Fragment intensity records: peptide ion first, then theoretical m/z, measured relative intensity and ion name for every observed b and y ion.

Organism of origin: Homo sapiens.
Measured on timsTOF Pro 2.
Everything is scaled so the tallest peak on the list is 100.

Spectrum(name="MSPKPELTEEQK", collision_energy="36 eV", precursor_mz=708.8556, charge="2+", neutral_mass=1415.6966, peak_mz=np.array([219.080, 404.214, 634.304, 747.388, 783.407, 884.455, 973.484, 1101.579, 1142.540, 1198.631, 1285.663]), abundance=np.array([44, 12, 35, 27, 43, 27, 100, 14, 27, 21, 32]), ion=["b2", "y3", "y5", "y6", "b7", "b8", "y8", "y9", "b10", "y10", "y11"])

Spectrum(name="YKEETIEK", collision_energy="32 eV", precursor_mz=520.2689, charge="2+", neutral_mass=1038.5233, peak_mz=np.array([276.155, 292.166, 490.287, 619.330, 651.298, 748.372, 764.383, 876.467]), abundance=np.array([38, 77, 100, 52, 32, 74, 6, 93]), ion=["y2", "b2", "y4", "y5", "b5", "y6", "b6", "y7"])

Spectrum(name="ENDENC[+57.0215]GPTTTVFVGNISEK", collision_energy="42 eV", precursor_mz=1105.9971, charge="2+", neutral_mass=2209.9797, peak_mz=np.array([276.155, 359.120, 363.187, 602.205, 647.336, 746.404, 762.236, 819.257, 893.473, 1093.589, 1118.406, 1194.636, 1318.522, 1392.737]), abundance=np.array([71, 100, 11, 51, 49, 10, 53, 39, 68, 58, 24, 44, 19, 26]), ion=["y2", "b3", "y3", "b5", "y6", "y7", "b6", "b7", "y8", "y10", "b10", "y11", "b12", "y13"])

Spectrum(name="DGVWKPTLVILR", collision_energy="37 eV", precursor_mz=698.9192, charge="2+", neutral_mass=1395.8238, peak_mz=np.array([272.124, 401.287, 458.203, 500.355, 586.298, 613.440, 683.351, 714.487, 811.540, 939.635, 996.551, 1109.635, 1125.714]), abundance=np.array([22, 16, 28, 13, 9, 12, 12, 2, 100, 15, 9, 8, 7]), ion=["b3", "y3", "b4", "y4", "b5", "y5", "b6", "y6", "y7", "y8", "b9", "b10", "y9"])

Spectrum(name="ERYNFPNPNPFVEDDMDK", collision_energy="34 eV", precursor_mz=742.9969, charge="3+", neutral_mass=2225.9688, peak_mz=np.array([461.214, 509.741, 548.237, 563.257, 566.762, 623.234, 653.785, 710.326, 752.277, 807.378, 851.345, 921.421, 971.420, 998.414, 1018.474, 1095.466, 1132.517, 1209.509, 1306.562]), abundance=np.array([38, 13, 52, 41, 60, 25, 39, 100, 72, 34, 22, 74, 14, 31, 18, 89, 43, 25, 6]), ion=["b7²⁺", "b8²⁺", "y9²⁺", "b4", "b9²⁺", "y5", "y11²⁺", "b5", "y6", "b6", "y7", "b7", "y16²⁺", "y8", "b8", "y9", "b9", "y10", "y11"])

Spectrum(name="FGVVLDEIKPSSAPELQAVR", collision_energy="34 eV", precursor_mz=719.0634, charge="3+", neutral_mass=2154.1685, peak_mz=np.array([205.097, 304.166, 358.208, 403.234, 406.735, 473.283, 516.318, 577.812, 586.367, 641.859, 698.401, 715.410, 760.388, 762.923, 785.412, 812.462, 820.436, 873.472, 876.978, 883.500, 926.512, 1001.567, 1004.557, 1057.564, 1154.616, 1282.711]), abundance=np.array([62, 82, 54, 45, 100, 49, 62, 48, 84, 62, 62, 26, 30, 51, 37, 43, 84, 22, 43, 62, 73, 38, 41, 47, 57, 45]), ion=["b2", "b3", "y6²⁺", "b4", "y7²⁺", "y4", "b5", "y11²⁺", "y5", "y12²⁺", "y13²⁺", "y6", "b7", "y14²⁺", "b15²⁺", "y7", "y15²⁺", "b8", "y16²⁺", "y8", "y17²⁺", "b9", "y19²⁺", "y10", "y11", "y12"])

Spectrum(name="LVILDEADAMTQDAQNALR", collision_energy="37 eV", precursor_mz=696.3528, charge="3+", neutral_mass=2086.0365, peak_mz=np.array([326.244, 359.240, 473.283, 554.355, 601.342, 672.379, 787.406, 869.461, 915.464, 940.499, 1016.512, 1218.590, 1333.616]), abundance=np.array([71, 57, 50, 46, 35, 49, 38, 11, 54, 20, 100, 67, 60]), ion=["b3", "y3", "y4", "b5", "y5", "y6", "y7", "b8", "y8", "b9", "y9", "y11", "y12"])